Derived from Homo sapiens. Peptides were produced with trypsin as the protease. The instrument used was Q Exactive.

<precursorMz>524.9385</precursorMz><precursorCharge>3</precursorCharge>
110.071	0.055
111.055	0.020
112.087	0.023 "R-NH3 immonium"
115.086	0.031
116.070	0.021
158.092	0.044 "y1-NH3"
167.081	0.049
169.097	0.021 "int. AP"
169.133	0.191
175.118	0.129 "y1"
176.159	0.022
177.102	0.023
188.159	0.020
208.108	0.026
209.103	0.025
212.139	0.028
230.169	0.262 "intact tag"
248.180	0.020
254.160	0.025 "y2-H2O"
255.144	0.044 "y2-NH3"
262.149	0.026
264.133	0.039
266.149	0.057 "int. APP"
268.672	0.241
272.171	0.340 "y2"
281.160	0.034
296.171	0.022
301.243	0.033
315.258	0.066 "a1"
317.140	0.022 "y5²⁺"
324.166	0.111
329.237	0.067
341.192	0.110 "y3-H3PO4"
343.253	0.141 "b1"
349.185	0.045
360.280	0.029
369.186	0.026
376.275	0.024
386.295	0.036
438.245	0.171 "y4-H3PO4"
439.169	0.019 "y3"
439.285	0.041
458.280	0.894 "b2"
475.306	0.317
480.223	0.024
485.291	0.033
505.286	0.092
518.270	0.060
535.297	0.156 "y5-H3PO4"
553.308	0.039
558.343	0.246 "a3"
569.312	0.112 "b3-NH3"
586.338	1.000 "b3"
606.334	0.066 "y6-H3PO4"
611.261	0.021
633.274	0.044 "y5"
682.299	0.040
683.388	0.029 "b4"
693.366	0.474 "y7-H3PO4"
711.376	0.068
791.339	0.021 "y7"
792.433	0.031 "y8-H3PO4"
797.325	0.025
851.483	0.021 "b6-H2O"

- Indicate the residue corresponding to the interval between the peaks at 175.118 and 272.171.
  The step is 97.053; proline (P) has residue mass 97.053 and matches it.

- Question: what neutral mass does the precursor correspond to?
  It is 1571.794 Da, since (m/z − 1.00728) × 3 gives that value.

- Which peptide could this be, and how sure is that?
  (tmt)-LDQPVSAPPS(ph)PR [0.99]

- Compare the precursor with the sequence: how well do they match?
  Error +1.6 ppm vs. calculated m/z 524.9377.

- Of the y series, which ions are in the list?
  y1, y2, y3, y5 and y7.